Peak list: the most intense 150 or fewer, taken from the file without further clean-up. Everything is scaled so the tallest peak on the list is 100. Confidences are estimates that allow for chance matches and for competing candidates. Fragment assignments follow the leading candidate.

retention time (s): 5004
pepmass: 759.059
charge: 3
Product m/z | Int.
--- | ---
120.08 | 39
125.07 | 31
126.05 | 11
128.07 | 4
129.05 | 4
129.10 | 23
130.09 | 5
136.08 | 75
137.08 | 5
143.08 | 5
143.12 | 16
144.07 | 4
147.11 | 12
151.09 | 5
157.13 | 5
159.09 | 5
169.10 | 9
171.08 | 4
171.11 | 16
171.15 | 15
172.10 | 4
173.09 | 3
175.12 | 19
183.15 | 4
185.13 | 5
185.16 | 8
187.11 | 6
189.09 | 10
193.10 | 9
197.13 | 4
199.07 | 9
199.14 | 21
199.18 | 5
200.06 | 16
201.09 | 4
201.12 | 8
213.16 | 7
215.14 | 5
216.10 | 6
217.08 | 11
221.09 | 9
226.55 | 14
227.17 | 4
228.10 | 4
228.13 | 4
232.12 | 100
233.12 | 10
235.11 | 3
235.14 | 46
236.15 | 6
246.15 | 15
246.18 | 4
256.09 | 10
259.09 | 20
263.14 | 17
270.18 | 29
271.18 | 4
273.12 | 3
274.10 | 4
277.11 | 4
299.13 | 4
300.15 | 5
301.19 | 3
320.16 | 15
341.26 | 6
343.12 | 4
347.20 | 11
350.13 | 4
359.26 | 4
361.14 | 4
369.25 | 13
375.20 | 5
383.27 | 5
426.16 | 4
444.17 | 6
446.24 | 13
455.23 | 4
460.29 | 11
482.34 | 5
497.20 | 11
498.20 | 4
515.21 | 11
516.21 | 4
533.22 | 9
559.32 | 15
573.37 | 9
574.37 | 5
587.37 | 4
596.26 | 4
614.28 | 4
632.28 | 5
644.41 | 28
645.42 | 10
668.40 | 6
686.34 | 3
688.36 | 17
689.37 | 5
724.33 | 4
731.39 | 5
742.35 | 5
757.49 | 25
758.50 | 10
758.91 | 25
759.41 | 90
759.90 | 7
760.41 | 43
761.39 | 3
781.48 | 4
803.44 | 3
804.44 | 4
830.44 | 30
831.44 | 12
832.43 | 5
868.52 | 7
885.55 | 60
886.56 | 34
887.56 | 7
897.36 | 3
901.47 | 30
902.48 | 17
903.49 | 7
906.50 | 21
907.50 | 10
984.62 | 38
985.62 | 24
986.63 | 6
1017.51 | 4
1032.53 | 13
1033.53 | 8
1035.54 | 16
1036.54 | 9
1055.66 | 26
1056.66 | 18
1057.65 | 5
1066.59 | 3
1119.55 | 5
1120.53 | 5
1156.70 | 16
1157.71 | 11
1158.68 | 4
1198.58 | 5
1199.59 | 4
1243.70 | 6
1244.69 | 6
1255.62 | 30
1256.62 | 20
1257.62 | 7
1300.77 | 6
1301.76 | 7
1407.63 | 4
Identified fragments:
171.15  a2
175.12  y1
199.14  b2
246.15  y2
270.18  b3
271.18  b3 13C
300.15  IGE internal
369.25  b4
375.20  y3
383.27  VAVI internal
446.24  y4
482.34  b5
559.32  y5
668.40  b7
688.36  y6
781.48  b8
830.44  y8
831.44  y8 13C
868.52  b9
901.47  y9
902.48  y9 13C
903.49  y9 13C2
1032.53  y10
1033.53  y10 13C
1119.55  y11
1407.63  y14
Interpretation: VVAVIGEISSSNSMAAAEIAEAR (99%)
PTMs: none
Elemental formula: C95H163N27O35S
Bond coverage: 17 of 22
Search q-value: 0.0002
Protein's organism: Fervidobacterium pennivorans
Probably co-isolated: VYGYEFGDDLLVK (2+, m/z 759.38): y1 147.11, y2 246.18, b2 263.14, b3 320.16, y3 359.26, y5 587.37, y8 906.50, y9 1035.54, y11 1255.62

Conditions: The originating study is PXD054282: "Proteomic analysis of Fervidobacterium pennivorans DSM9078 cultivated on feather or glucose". Material from Fervidobacterium pennivorans DSM 9078 was analysed. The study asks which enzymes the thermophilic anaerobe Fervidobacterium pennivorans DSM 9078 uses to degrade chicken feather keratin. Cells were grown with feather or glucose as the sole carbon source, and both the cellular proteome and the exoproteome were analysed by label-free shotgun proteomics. Sample conditions: strain: DSM 9078; genome: CP003260. The protein sample was treated with trypsin for digestion. Mass spectrometer used: Orbitrap Exploris 480.